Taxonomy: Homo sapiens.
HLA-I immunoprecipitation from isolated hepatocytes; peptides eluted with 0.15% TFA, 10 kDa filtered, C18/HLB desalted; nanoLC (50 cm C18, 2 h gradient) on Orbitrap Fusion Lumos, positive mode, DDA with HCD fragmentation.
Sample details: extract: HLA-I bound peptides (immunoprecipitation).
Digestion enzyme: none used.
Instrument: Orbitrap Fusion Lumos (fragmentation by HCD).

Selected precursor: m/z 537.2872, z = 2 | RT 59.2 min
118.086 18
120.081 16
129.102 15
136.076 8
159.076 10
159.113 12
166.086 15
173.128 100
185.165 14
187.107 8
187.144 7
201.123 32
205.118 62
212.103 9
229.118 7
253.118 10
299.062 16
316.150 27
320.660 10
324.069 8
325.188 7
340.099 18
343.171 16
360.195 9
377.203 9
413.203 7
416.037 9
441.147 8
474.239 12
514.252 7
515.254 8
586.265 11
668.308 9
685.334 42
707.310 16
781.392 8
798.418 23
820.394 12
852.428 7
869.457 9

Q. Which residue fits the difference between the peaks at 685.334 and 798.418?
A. The separation is 113.084, consistent with leucine or isoleucine (L/I) at residue mass 113.084.

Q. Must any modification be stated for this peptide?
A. Yes, specifically oxidation on M3.

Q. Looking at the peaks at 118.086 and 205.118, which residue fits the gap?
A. It works out to 87.032, which fits serine (S) (residue mass 87.032).

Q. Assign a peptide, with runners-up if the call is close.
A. VLM[Oxidation]NPNIASV - 99%

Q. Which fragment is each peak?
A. 118.086: y1, 185.165: a2, 187.107: y2-18, 205.118: y2, 325.188: internal PNI, 360.195: b3, 474.239: b4, 668.308: b6-17, 685.334: b6, 781.392: b7-17, 798.418: b7, 852.428: b8-17, 869.457: b8

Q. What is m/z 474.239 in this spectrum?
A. m/z 474.239 is assigned as b4, that is, the first 4 residues (VLMN), charge 1+.

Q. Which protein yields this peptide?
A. Carbamoyl-phosphate synthase [ammonia], mitochondrial (CPS1, P31327), residues 460 to 469.